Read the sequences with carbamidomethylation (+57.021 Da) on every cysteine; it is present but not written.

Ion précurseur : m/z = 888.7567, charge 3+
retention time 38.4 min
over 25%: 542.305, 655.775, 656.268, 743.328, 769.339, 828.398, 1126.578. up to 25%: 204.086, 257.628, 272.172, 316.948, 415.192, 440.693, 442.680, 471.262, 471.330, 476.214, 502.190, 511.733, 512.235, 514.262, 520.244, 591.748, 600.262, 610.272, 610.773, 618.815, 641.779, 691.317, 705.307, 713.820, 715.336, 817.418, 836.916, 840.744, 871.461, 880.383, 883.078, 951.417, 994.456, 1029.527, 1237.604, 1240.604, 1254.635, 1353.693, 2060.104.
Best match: RDDDGALHAACQVQPSATLDAAQPR at M+1
Reliability: 0.90
Modifications: only the fixed ones
Calculated mass: 2662.2518 Da
Cleavages seen: 14 of 24
Taxon: Homo sapiens
Measured neutral mass: 2663.248 Da (M+1 peak)
Order not shown by the fragments: R1-D4, G5-L7, S16-A17, T18-D20, A22-Q23, P24-R25
Fragment assignments: 272.17 (y2), 471.26 (y4), 542.31 (y5), 871.46 (y8), 1029.53 (y10), 1126.58 (y11), 1254.64 (y12), 1353.69 (y13), 502.19 (b4), 743.33 (b7), 880.38 (b8), 440.69 (b8^2), 951.42 (b9), 476.21 (b9^2), 511.73 (b10^2), 591.75 (b11^2), 655.78 (b12^2), 705.31 (b13^2), 769.34 (b14^2), 1237.60 (y12-NH3), 618.82 (y12-H2O^2), 715.34 (a7), 512.24 (b10^2 iso1)

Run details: Organism of origin: Homo sapiens. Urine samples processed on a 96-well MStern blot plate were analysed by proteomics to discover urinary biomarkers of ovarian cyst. The sample: material: urine; method: MStern blot, Q Exactive, 75 min gradient, DDA. The sample was digested using trypsin. Fragmentation technique: HCD.